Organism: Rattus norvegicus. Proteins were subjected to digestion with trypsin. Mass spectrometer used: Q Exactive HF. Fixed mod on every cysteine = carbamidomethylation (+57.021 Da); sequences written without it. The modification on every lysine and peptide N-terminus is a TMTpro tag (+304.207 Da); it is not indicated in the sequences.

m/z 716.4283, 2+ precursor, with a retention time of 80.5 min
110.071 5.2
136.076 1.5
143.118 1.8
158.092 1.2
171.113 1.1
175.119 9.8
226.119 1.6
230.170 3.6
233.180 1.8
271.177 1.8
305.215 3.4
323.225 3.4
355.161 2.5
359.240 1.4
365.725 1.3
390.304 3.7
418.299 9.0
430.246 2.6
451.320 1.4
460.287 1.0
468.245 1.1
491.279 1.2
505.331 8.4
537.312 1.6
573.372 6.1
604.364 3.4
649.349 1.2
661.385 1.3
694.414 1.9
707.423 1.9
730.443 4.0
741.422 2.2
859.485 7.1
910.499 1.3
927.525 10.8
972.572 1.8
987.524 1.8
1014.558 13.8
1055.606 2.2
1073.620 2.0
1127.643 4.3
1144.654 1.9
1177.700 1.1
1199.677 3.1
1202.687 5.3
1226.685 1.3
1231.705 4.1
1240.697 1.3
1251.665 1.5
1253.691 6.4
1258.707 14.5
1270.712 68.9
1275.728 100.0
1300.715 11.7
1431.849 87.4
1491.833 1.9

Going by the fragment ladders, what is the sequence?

The neutral mass is 1430.842 Da for the 2+ precursor at m/z 716.4283.

In the y series, reading runs from the C-terminus and begins at water plus a proton (19.018):
y1 175.119: +156.101 = R
y3 359.240: +184.121 = a gap that fits A + L/I (order open)
y4 460.287: +101.047 = T
y5 573.372: +113.085 = L/I
y? 927.525: +354.153 = residues not identified by this step
y? 1014.558: +87.033 = S
Delta mass, final y ion to intact peptide (MH+): 417.29 = L/I with the terminal +304.21

We read the b series from the N-terminus, starting from a proton (1.007):
b1 418.299: +417.292 = L/I with the terminal +304.21
b2 505.331: +87.032 = S
b4 730.443: +225.112 = a gap that fits P + Q (order open)
b5 859.485: +129.042 = E
b6 972.572: +113.087 = L/I
b7 1073.620: +101.048 = T
b8 1144.654: +71.034 = A
Delta (MH+ - H2O - last b): 269.18 = a gap that fits L/I + R (order open)

Across the two ladders, b 1144.654 to the complement of y 175.119: 113.08 = L/I

So far the sequence reads LS[225.112]ELTALR, with masses in place of the unread parts. L stands for leucine or isoleucine, which have the same mass.

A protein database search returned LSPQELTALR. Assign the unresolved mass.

225.112 = PQ (calculated 225.111)
The peptide's calculated mass is 1430.842 Da.

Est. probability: 0.99
Identified fragments: y1 at 175.12 | y3 at 359.24 | y4 at 460.29 | y5 at 573.37 | y8 at 927.53 | y9 at 1014.56 | b1 at 418.30 | b2 at 505.33 | b4 at 730.44 | b5 at 859.49 | b6 at 972.57 | b7 at 1073.62 | b8 at 1144.65 | y1-NH3 at 158.09 | y2-NH3 at 271.18 | y8-NH3 at 910.50 | b7-H2O at 1055.61 | a1 at 390.30 | p-H2O++ at 707.42 | p at 1431.85 | internal-PQE at 355.16 | internal-PQEL at 468.25 | intact tag at 305.22